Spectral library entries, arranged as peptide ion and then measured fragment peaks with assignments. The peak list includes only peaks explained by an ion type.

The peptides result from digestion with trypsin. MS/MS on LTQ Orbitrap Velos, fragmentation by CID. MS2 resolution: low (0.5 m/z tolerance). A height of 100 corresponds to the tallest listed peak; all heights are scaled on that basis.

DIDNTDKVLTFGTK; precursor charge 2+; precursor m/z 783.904
1338.64 | 7 y12
1321.76 | 5 y12-NH3
1206.67 | 6 y11-NH3
1109.73 | 10 y10
1091.66 | 5 y10-H2O
1014.58 | 9 b9
1009.57 | 7 y9 isotope
1008.59 | 21 y9
901.57 | 10 b8
894.57 | 6 y8 isotope
893.59 | 25 y8
883.50 | 5 b8-H2O
774.65 | 100 parent-H2O^2
765.66 | 41 y7
726.56 | 49 y13^2
674.42 | 5 b6
670.03 | 53 y12^2
667.42 | 7 y6 isotope
666.52 | 38 y6
661.07 | 15 y12-H2O^2
612.49 | 37 y11^2
603.59 | 17 y11-H2O^2
559.25 | 5 b5
553.35 | 23 y5
452.23 | 14 y4
305.16 | 5 y3
Probability: 99%